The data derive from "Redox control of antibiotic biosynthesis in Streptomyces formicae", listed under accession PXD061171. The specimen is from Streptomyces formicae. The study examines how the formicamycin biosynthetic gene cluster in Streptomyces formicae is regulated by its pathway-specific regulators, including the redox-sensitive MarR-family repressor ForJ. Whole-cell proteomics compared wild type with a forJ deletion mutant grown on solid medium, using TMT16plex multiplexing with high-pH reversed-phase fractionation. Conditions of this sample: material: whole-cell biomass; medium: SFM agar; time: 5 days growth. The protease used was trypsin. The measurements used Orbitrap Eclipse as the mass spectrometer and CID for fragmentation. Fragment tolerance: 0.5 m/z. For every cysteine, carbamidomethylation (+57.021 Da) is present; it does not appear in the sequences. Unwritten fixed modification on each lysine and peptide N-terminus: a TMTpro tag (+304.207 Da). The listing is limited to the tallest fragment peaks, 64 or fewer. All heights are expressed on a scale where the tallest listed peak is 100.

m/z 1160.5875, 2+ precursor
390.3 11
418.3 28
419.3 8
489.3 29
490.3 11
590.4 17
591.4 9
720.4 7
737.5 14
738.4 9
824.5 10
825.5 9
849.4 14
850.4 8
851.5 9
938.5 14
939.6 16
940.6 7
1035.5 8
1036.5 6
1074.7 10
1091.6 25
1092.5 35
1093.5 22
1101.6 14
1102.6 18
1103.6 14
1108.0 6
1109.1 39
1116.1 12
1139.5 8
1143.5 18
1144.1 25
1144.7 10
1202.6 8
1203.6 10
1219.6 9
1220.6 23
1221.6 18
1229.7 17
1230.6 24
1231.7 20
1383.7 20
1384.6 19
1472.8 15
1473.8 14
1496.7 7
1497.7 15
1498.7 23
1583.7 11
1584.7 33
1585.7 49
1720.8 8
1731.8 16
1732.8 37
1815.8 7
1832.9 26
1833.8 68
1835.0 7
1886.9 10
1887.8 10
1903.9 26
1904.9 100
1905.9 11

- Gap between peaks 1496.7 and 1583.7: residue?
  For a gap of 87.0, the match is serine (S), with residue mass 87.0.

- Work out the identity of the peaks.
  849.4 → y(7)
1091.6 → y(10) +GGQ
1219.6 → y(11) +Q
1496.7 → y(13) +NY
1583.7 → y(14) +S
418.3 → b(1) +I
590.4 → b(3) +AT
737.5 → b(4) +F
824.5 → b(5) +S
938.5 → b(6) +N
1101.6 → b(7) +Y
1229.7 → b(8) +Q
1202.6 → y(11)-NH3
720.4 → b(4)-NH3
390.3 → a(1)
489.3 → y(4) or b(2)
419.3 → b(1) M+1
850.4 → y(7) M+1

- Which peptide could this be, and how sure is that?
  IATFSNYQGGQSCISVQR
ID confidence: 99%

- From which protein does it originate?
  Aldehyde dehydrogenase family protein (KY5_5834, A0A291QGX0), residues 275 to 292 (other genes whose proteins hold it: 1).